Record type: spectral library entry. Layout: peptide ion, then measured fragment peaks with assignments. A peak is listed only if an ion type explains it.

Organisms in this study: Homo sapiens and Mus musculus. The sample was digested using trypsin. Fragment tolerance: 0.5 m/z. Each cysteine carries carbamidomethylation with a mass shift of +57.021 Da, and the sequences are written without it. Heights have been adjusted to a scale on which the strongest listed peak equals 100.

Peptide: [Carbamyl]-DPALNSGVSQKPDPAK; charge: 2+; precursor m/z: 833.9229
315.2 8 y3
527.3 4 y5
655.3 2 y6
755.1 100 y15++
870.5 5 y8
871.5 2 y8 M+1
1026.5 3 y10
1027.7 2 y10 M+1
1113.6 3 y11
1114.7 2 y11 M+1
1227.7 4 y12
1228.7 2 y12 M+1
1335.6 4 b13-NH3
1336.7 2 b13-NH3 M+1
1352.7 7 b13
1353.7 6 b13 M+1
Chance of being right: 0.85